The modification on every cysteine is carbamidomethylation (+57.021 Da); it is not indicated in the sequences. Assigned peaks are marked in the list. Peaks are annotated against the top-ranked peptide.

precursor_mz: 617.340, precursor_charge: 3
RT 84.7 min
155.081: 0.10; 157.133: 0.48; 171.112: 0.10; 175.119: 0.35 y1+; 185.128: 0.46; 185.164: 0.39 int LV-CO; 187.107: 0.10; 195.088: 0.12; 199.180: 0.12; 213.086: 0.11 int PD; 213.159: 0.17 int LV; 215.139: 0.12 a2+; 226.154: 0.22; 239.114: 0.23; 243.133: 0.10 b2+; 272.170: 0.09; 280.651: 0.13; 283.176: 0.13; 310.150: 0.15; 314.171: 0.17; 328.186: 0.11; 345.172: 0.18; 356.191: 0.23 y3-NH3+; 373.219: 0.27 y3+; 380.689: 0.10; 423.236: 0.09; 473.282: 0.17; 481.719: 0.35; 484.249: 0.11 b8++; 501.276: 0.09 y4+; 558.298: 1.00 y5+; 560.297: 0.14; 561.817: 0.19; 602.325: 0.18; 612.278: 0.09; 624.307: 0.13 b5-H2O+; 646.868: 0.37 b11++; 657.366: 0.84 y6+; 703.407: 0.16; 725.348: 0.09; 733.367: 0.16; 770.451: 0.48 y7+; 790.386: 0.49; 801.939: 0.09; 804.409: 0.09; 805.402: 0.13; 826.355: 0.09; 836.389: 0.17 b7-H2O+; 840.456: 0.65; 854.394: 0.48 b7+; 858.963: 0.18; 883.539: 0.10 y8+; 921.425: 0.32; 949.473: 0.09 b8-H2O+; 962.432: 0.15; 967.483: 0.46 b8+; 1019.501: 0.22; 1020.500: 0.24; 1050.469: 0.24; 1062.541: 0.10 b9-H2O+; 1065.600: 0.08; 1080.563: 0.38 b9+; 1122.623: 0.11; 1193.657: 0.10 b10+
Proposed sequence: EIERNPDLLLVGQPTR
Chance of being right: 0.99
Molecular formula: C80H136N24O26; Calculated mass: 1849.0058 Da; Taxon: Ruegeria pomeroyi; Order not shown by the fragments: E1-I2, E3-D7, P14-T15
Looks chimeric with: THALHEASDVLGLGPKPTQELPR/4 at m/z 617.33, with 239.114 -> b2+, 272.170 -> y2+, 310.150 -> b3+, 423.236 -> b4+, 560.297 -> b5+, 840.456 -> y7+, 962.432 -> b9+, 1065.600 -> y9+, 1122.623 -> y10+

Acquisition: Species in the dataset: Alteromonas macleodii and Ruegeria pomeroyi DSS-3. Sample details: strain: DSS-3; material: cells; medium: acetate. The proteins were cleaved with trypsin. Recorded on Orbitrap Fusion.